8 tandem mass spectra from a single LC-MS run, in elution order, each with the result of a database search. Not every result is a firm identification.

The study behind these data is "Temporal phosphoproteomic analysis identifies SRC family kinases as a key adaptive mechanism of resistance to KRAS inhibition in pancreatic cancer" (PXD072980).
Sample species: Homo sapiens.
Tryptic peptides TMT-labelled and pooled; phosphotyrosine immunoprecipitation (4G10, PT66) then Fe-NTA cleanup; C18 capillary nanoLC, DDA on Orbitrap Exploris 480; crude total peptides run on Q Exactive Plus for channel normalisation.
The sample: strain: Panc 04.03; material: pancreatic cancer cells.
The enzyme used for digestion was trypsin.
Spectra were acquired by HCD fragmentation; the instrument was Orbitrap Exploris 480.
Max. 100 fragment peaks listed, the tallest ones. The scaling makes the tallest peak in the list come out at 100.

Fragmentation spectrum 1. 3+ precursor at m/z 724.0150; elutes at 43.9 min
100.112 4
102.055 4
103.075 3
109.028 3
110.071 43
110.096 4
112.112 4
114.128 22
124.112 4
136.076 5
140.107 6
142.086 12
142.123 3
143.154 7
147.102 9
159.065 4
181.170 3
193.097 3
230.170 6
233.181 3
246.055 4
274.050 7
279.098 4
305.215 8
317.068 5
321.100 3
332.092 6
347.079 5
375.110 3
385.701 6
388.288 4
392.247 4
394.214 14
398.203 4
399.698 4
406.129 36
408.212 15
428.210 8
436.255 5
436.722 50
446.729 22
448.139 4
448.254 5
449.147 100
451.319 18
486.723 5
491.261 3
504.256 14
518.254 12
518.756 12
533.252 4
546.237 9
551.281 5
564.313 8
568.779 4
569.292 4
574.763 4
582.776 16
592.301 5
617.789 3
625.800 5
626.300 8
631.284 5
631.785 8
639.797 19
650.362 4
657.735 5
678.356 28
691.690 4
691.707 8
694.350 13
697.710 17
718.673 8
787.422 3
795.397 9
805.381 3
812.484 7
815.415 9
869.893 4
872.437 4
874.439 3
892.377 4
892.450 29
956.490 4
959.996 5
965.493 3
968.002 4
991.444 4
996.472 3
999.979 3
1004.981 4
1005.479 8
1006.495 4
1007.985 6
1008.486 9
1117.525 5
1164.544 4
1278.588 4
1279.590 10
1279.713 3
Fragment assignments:
m/z 102.055: Imm-E
m/z 110.071: Imm-H
m/z 136.076: Imm-Y
m/z 305.215: tag ion
m/z 398.203: y_3^2
m/z 399.698: b_4-17^2
m/z 408.212: b_4^2
m/z 428.210: b_5-17^2
m/z 436.255: b_1
m/z 436.722: b_5^2
m/z 446.729: y_4^2
m/z 451.319: y_1
m/z 518.254: b_6^2
m/z 518.756: b_6^2 13C
m/z 564.313: b_2
m/z 582.776: b_7^2
m/z 631.284: b_8-17^2
m/z 639.797: b_8^2
m/z 650.362: a_3
m/z 678.356: b_3
m/z 694.350: y_2
m/z 787.422: a_4
m/z 795.397: y_3
m/z 815.415: b_4
m/z 872.437: b_5
m/z 874.439: y_4-18
m/z 892.450: y_4
m/z 1006.495: y_5
m/z 1117.525: y_6-18
m/z 1164.544: b_7
m/z 1278.588: b_8
Putative peptide: (tmtpro)-MQNHGYENPTY(ph)K(tmtpro) - very high
Bonds covered: 11 of 11
Order not shown by the fragments: none

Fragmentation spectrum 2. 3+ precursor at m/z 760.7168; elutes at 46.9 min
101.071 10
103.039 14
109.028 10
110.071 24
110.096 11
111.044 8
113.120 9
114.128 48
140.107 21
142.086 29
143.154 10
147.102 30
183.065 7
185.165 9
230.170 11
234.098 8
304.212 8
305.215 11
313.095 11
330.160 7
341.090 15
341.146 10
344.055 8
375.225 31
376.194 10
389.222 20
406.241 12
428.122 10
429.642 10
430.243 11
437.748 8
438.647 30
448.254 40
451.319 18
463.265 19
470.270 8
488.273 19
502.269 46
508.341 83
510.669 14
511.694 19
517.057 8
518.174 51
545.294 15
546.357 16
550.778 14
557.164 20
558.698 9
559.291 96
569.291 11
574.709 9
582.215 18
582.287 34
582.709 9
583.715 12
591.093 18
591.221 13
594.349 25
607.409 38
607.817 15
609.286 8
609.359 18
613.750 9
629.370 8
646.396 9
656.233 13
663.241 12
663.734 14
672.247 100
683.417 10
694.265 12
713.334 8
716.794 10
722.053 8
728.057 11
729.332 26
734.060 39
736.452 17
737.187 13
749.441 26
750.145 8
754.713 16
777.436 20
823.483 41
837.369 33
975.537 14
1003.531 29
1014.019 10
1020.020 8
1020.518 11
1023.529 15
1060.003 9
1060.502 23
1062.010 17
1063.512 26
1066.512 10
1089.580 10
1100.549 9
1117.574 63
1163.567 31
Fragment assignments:
m/z 101.071: Imm-Q
m/z 304.212: y_3^2
m/z 305.215: tag ion
m/z 341.146: PEN internal
m/z 389.222: b_4^2
m/z 428.122: PY(ph)S internal
m/z 437.748: b_5^2
m/z 451.319: y_1
m/z 502.269: b_6^2
m/z 508.341: y_2
m/z 550.778: b_7-17^2
m/z 557.164: PY(ph)SE internal
m/z 559.291: b_7^2
m/z 582.287: y_7^2
m/z 607.409: y_3
m/z 607.817: b_8^2
m/z 629.370: b_3-17
m/z 646.396: b_3
m/z 656.233: PY(ph)SEV internal
m/z 728.057: p-98^3
m/z 729.332: b_9^2
m/z 736.452: y_4
m/z 749.441: a_4
m/z 754.713: p-18^3
m/z 777.436: b_4
m/z 823.483: y_5
m/z 837.369: b_11^2
m/z 975.537: a_6
m/z 1003.531: b_6
m/z 1066.512: y_6
m/z 1089.580: a_7
m/z 1100.549: b_7-17
m/z 1117.574: b_7
m/z 1163.567: y_7
Putative peptide: (tmtpro)-RGQMPENPY(ph)SEVGK(tmtpro) - very high
Bonds covered: 11 of 13
Order not shown by the fragments: R1-Q3

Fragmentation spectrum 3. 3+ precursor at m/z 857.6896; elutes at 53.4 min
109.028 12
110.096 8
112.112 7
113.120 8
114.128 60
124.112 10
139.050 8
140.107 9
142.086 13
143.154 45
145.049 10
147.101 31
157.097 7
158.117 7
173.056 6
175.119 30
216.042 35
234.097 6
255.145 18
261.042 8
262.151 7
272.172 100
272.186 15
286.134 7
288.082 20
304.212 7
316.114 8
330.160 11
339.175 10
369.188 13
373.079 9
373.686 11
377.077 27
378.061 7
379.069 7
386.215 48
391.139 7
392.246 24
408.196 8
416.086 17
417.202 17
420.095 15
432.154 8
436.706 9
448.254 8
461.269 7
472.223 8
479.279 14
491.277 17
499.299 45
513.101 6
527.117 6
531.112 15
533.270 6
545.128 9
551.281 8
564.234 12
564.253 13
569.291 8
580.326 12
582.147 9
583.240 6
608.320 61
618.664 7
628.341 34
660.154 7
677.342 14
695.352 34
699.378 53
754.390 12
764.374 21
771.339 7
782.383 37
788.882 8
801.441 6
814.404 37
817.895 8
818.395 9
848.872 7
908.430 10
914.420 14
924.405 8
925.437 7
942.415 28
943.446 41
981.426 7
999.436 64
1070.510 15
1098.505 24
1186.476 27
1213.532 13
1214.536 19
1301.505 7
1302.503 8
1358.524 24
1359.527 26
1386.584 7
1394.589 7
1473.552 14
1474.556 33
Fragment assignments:
m/z 157.097: GV internal
m/z 173.056: DG internal
m/z 175.119: y_1
m/z 216.042: Imm-Y(ph)
m/z 255.145: y_2-17
m/z 272.172: y_2
m/z 288.082: DGD internal
m/z 316.114: EDA internal
m/z 369.188: y_3-17
m/z 373.079: Y(ph)E internal
m/z 386.215: y_3
m/z 392.246: b_1
m/z 416.086: GDY(ph) internal
m/z 432.154: C(cam)GVD internal
m/z 461.269: b_2-18
m/z 472.223: y_8^2
m/z 479.279: b_2
m/z 499.299: y_4
m/z 531.112: DGDY(ph) internal
m/z 545.128: GDY(ph)E internal
m/z 580.326: a_3
m/z 608.320: b_3
m/z 628.341: y_5
m/z 677.342: b_4-18
m/z 695.352: b_4
m/z 699.378: y_6
m/z 754.390: a_5
m/z 764.374: b_5-18
m/z 782.383: b_5
m/z 814.404: y_7
m/z 914.420: a_6
m/z 924.405: b_6-18
m/z 925.437: y_8-18
m/z 942.415: b_6
m/z 943.446: y_8
m/z 981.426: b_7-18
m/z 999.436: b_7
m/z 1070.510: a_8
m/z 1098.505: b_8
m/z 1186.476: y_9
m/z 1213.532: b_9
m/z 1214.536: b_9 13C
m/z 1301.505: y_10
m/z 1302.503: y_10 13C
m/z 1358.524: y_11
m/z 1359.527: y_11 13C
m/z 1473.552: y_12
Putative peptide: (tmtpro)-SSESSC(cam)GVDGDY(ph)EDAELNPR - very high
Bonds covered: 19 of 19
Order not shown by the fragments: none

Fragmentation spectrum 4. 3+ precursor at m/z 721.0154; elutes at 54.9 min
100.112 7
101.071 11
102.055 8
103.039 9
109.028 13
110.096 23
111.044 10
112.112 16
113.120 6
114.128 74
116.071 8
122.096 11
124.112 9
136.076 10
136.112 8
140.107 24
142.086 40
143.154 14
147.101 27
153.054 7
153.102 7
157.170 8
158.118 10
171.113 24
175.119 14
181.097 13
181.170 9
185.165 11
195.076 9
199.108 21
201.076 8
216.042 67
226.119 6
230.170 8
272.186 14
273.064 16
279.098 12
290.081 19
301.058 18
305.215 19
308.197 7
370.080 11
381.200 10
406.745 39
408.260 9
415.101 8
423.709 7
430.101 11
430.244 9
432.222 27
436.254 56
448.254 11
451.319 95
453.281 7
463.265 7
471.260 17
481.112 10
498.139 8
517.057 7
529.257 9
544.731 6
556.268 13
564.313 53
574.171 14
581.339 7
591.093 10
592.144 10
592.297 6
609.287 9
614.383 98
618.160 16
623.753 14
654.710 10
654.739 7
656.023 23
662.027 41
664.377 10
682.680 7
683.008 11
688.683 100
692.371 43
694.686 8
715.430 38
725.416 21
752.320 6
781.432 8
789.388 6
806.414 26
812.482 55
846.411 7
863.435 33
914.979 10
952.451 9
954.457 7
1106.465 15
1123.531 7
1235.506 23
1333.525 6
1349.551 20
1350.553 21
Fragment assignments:
m/z 101.071: Imm-Q
m/z 102.055: Imm-E
m/z 136.076: Imm-Y
m/z 216.042: Imm-Y(ph)
m/z 305.215: tag ion
m/z 406.745: y_4^2
m/z 408.260: a_1
m/z 415.101: NGY(ph) internal
m/z 430.101: GY(ph)E internal
m/z 436.254: b_1
m/z 451.319: y_1
m/z 564.313: b_2
m/z 614.383: y_2
m/z 664.377: a_3
m/z 692.371: b_3
m/z 715.430: y_3
m/z 789.388: b_4-17
m/z 806.414: b_4
m/z 812.482: y_4
m/z 846.411: b_5-17
m/z 863.435: b_5
m/z 1106.465: b_6
m/z 1235.506: b_7
m/z 1349.551: b_8
m/z 1350.553: b_8 13C
Putative peptide: (tmtpro)-MQQNGY(ph)ENPTYK(tmtpro) - very high
Bonds covered: 11 of 11
Order not shown by the fragments: none

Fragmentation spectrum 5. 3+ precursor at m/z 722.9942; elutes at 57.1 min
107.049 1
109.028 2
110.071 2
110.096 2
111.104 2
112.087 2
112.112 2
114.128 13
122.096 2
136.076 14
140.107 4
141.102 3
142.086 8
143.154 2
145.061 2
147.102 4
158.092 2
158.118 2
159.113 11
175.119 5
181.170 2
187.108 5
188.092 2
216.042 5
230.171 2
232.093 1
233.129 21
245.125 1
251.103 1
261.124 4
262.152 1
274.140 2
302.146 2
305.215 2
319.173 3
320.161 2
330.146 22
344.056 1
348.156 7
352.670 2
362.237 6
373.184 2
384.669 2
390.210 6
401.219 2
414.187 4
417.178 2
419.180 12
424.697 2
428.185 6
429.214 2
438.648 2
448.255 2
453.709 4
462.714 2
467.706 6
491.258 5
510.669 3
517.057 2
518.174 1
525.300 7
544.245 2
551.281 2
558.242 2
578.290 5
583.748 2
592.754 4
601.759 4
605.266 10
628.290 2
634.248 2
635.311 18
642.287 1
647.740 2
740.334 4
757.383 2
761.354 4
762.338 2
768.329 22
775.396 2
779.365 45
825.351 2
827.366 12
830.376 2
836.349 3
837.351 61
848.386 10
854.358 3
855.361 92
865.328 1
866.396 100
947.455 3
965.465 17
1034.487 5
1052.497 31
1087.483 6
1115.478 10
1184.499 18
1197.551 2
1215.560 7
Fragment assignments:
m/z 112.087: Imm-R-17
m/z 136.076: Imm-Y
m/z 145.061: SG internal
m/z 158.092: y_1-17
m/z 159.113: SV-28 internal
m/z 175.119: y_1
m/z 187.108: SV internal
m/z 216.042: Imm-Y(ph)
m/z 232.093: SGS internal
m/z 233.129: PY-28 internal
m/z 245.125: y_2-17
m/z 251.103: YS internal
m/z 261.124: PY internal
m/z 262.152: y_2
m/z 274.140: SVS internal
m/z 302.146: y_3-17
m/z 305.215: tag ion
m/z 319.173: y_3
m/z 330.146: YSP-18 internal
m/z 348.156: YSP internal
m/z 352.670: y_8-18^2
m/z 362.237: b_1
m/z 373.184: y_4-17
m/z 390.210: y_4
m/z 424.697: y_10-18^2
m/z 491.258: y_5
m/z 578.290: y_6
m/z 605.266: b_2
m/z 635.311: y_7
m/z 740.334: a_3
m/z 761.354: y_9-18
m/z 762.338: y_9-17
m/z 768.329: b_3
m/z 779.365: y_9
m/z 827.366: a_4
m/z 837.351: b_4-18
m/z 848.386: y_10-18
m/z 855.361: b_4
m/z 866.396: y_10
m/z 947.455: y_11-18
m/z 965.465: y_11
m/z 1034.487: y_12-18
m/z 1052.497: y_12
m/z 1087.483: a_6
m/z 1115.478: b_6
m/z 1184.499: b_7-18
m/z 1197.551: y_13-18
m/z 1215.560: y_13
Putative peptide: (tmtpro)-GY(ph)YSPYSVSGSGSTAGSR - moderate or (tmtpro)-GYY(ph)SPYSVSGSGSTAGSR - very low
Too few site-determining ions to place the modification firmly.

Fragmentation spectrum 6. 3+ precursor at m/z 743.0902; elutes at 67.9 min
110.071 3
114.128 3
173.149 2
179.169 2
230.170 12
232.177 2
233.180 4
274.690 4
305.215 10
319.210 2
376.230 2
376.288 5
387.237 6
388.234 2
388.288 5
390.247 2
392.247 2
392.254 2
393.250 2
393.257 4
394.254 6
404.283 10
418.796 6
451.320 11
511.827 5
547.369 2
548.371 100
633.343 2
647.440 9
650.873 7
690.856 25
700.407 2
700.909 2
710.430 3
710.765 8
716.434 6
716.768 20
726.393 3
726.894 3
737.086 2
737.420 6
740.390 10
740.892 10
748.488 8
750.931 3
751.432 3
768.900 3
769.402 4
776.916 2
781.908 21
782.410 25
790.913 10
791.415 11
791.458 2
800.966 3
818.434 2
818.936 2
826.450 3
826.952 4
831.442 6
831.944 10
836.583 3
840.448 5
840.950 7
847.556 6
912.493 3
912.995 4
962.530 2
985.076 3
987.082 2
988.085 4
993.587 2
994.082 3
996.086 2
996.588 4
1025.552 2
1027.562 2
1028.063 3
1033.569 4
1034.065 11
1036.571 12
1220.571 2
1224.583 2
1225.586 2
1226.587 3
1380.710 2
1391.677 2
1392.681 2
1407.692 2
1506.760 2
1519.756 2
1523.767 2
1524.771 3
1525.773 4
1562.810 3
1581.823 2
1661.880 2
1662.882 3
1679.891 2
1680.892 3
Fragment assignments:
m/z 274.690: y_2^2
m/z 305.215: tag ion
m/z 376.288: a_1
m/z 404.283: b_1
m/z 418.796: b_2^2
m/z 451.320: y_1
m/z 511.827: b_4^2
m/z 548.371: y_2
m/z 633.343: b_5^2
m/z 647.440: y_3
m/z 690.856: b_6^2
m/z 710.430: p-98^3
m/z 737.086: p-18^3
m/z 737.420: p-17^3
m/z 740.390: b_7^2
m/z 740.892: b_7^2 13C
m/z 748.488: y_4
m/z 781.908: b_8-18^2
m/z 782.410: b_8-18^2 13C
m/z 790.913: b_8^2
m/z 791.415: b_8^2 13C
m/z 831.442: b_9-18^2
m/z 831.944: b_9-18^2 13C
m/z 836.583: b_2
m/z 840.448: b_9^2
m/z 840.950: b_9^2 13C
m/z 847.556: y_5
m/z 912.493: y_10^2
m/z 912.995: y_10^2 13C
m/z 1380.710: b_6
m/z 1391.677: y_9
m/z 1392.681: y_9 13C
m/z 1562.810: b_8-18
m/z 1661.880: b_9-18
m/z 1662.882: b_9-18 13C
m/z 1679.891: b_9
m/z 1680.892: b_9 13C
Putative peptide: (tmtpro)-VK(tmtpro)GEY(ph)DVTVPK(tmtpro) - very high
Bonds covered: 9 of 10
Order not shown by the fragments: G3-E4

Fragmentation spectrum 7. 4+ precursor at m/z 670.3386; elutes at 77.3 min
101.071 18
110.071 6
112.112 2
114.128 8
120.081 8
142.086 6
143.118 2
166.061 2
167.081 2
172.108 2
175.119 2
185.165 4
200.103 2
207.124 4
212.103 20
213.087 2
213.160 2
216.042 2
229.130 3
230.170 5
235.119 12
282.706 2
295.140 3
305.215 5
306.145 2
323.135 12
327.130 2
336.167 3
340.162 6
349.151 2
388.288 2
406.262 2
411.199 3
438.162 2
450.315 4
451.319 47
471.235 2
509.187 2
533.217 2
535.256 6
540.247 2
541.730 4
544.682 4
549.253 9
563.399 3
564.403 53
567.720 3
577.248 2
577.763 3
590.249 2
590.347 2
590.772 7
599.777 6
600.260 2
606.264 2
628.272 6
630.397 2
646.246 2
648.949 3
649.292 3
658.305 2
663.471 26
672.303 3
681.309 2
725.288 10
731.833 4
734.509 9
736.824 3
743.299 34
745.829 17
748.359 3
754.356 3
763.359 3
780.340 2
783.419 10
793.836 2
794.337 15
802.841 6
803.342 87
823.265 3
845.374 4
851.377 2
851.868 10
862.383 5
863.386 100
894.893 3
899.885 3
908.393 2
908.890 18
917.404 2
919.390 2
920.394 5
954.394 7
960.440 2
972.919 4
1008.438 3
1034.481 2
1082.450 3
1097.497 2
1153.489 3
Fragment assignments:
m/z 101.071: Imm-Q
m/z 110.071: Imm-H
m/z 172.108: QA-28 internal
m/z 185.165: VL-28 internal
m/z 200.103: QA internal
m/z 207.124: PH-28 internal
m/z 212.103: PN internal
m/z 213.087: DP internal
m/z 213.160: VL internal
m/z 216.042: Imm-Y(ph)
m/z 235.119: PH internal
m/z 282.706: y_2^2
m/z 305.215: tag ion
m/z 327.130: DPN internal
m/z 336.167: PHT internal
m/z 340.162: PNQ internal
m/z 406.262: b_1
m/z 411.199: PNQA internal
m/z 451.319: y_1
m/z 509.187: TYED internal
m/z 540.247: b_6-18^2
m/z 549.253: b_6^2
m/z 564.403: y_2
m/z 590.772: b_7-18^2
m/z 599.777: b_7^2
m/z 628.272: PHTYE internal
m/z 649.292: b_2
m/z 663.471: y_3
m/z 672.303: b_8-18^2
m/z 681.309: b_8^2
m/z 734.509: y_4
m/z 736.824: b_9-18^2
m/z 743.299: PHTYED internal
m/z 745.829: b_9^2
m/z 748.359: b_3
m/z 794.337: b_10-18^2
m/z 803.342: b_10^2
m/z 845.374: b_4-18
m/z 851.868: b_11^2
m/z 863.386: b_4
m/z 899.885: b_12-18^2
m/z 908.890: b_12^2
m/z 960.440: b_5
m/z 972.919: b_13^2
m/z 1008.438: b_14^2
m/z 1097.497: b_6
Putative peptide: (tmtpro)-TY(ph)VDPHTYEDPNQAVLK(tmtpro) - very high
Bonds covered: 16 of 16
Order not shown by the fragments: none

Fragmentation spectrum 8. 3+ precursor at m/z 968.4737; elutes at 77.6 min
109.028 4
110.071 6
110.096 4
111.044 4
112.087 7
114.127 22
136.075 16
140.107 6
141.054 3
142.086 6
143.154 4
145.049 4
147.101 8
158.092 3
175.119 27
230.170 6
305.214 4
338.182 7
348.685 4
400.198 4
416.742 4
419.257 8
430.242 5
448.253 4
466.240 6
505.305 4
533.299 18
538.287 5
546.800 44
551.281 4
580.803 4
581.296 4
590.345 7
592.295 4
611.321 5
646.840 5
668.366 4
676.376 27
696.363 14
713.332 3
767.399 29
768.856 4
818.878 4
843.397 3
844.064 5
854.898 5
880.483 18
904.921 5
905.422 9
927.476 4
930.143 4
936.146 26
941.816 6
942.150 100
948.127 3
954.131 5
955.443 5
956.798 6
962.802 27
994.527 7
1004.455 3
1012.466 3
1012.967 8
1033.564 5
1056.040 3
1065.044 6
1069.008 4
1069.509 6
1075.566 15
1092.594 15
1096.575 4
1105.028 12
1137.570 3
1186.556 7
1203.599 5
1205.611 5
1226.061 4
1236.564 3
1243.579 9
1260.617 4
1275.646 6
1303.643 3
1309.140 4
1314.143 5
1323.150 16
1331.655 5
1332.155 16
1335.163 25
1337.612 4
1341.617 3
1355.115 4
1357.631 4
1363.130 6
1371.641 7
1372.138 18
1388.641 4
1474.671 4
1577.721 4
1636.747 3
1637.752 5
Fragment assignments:
m/z 112.087: Imm-R-17
m/z 136.075: Imm-Y
m/z 158.092: y_1-17
m/z 175.119: y_1
m/z 305.214: tag ion
m/z 338.182: y_2
m/z 416.742: y_6^2
m/z 419.257: b_1
m/z 466.240: y_3
m/z 505.305: a_2
m/z 533.299: b_2
m/z 538.287: y_8-17^2
m/z 546.800: y_8^2
m/z 611.321: y_9^2
m/z 646.840: y_10^2
m/z 668.366: a_3
m/z 676.376: y_5
m/z 696.363: b_3
m/z 767.399: b_4
m/z 818.878: y_12^2
m/z 880.483: b_5
m/z 904.921: y_14^2
m/z 905.422: y_14^2 13C
m/z 955.443: y_15^2
m/z 962.802: p-17^3
m/z 994.527: b_6
m/z 1012.466: y_16^2
m/z 1069.008: y_17^2
m/z 1069.509: y_17^2 13C
m/z 1075.566: y_8-17
m/z 1092.594: y_8
m/z 1275.646: y_10-17
m/z 1636.747: y_12
m/z 1637.752: y_12 13C
Putative peptide: (tmtpro)-NNYALNTTATY(ph)AEPYRPIQYR - very high
Bonds covered: 16 of 20
Order not shown by the fragments: T8-A9, T10-Y11, P14-Y15, P17-I18